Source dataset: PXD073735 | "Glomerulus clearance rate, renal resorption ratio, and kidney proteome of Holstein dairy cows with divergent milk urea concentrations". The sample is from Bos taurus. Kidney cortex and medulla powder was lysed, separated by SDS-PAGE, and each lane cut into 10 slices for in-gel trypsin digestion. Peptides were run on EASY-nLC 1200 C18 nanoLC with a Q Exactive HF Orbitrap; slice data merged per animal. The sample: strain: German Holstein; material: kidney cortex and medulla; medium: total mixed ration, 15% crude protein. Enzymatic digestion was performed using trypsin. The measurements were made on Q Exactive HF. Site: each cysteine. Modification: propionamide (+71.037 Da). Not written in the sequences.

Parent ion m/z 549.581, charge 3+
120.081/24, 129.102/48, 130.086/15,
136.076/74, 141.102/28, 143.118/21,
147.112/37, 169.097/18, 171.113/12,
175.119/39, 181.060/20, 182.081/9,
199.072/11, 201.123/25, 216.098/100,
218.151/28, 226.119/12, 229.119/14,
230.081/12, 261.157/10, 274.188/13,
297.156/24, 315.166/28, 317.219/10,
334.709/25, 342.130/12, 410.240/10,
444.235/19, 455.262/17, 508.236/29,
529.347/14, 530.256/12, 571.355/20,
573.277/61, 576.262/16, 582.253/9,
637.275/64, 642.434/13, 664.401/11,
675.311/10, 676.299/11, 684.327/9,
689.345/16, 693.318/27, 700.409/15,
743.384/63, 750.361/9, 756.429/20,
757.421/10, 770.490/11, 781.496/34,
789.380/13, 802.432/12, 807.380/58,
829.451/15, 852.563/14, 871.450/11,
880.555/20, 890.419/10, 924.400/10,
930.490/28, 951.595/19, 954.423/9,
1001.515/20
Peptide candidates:
  SQVTNYM[+15.9949]GIEWM[+15.9949]R	99%
Modifications: oxidation on M7 and oxidation on M12 | Chemical formula: C70H107N19O23S2 | Monoisotopic mass: 1645.7229 Da | Bonds covered: 9 of 12 | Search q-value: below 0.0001 | Neutral mass: 1645.721 Da | Order not shown by the fragments: S1-Q2, T4-N5, W11-M12
Peak assignments:
120.081/24 (unknown), 129.102/48 (unknown), 130.086/15 (unknown),
136.076/74 (Imm-Y), 141.102/28 (unknown), 143.118/21 (unknown),
147.112/37 (unknown), 169.097/18 (unknown), 171.113/12 (unknown),
175.119/39 (y1), 181.060/20 (unknown), 182.081/9 (unknown),
199.072/11 (b2-NH3), 201.123/25 (unknown), 216.098/100 (b2),
218.151/28 (unknown), 226.119/12 (unknown), 229.119/14 (unknown),
230.081/12 (unknown), 261.157/10 (unknown), 274.188/13 (unknown),
297.156/24 (b3-H2O), 315.166/28 (b3), 317.219/10 (unknown),
334.709/25 (unknown), 342.130/12 (unknown), 410.240/10 (unknown),
444.235/19 (y3-CH4SO), 455.262/17 (unknown), 508.236/29 (y3),
529.347/14 (unknown), 530.256/12 (b5), 571.355/20 (unknown),
573.277/61 (y4-CH4SO), 576.262/16 (unknown), 582.253/9 (unknown),
637.275/64 (y4), 642.434/13 (unknown), 664.401/11 (unknown),
675.311/10 (b6-H2O), 676.299/11 (b6-NH3), 684.327/9 (unknown),
689.345/16 (unknown), 693.318/27 (b6), 700.409/15 (unknown),
743.384/63 (y6-CH4SO), 750.361/9 (y5), 756.429/20 (unknown),
757.421/10 (unknown), 770.490/11 (unknown), 781.496/34 (unknown),
789.380/13 (unknown), 802.432/12 (unknown), 807.380/58 (y6),
829.451/15 (unknown), 852.563/14 (unknown), 871.450/11 (unknown),
880.555/20 (unknown), 890.419/10 (y7-CH4SO), 924.400/10 (unknown),
930.490/28 (unknown), 951.595/19 (unknown), 954.423/9 (y7),
1001.515/20 (unknown)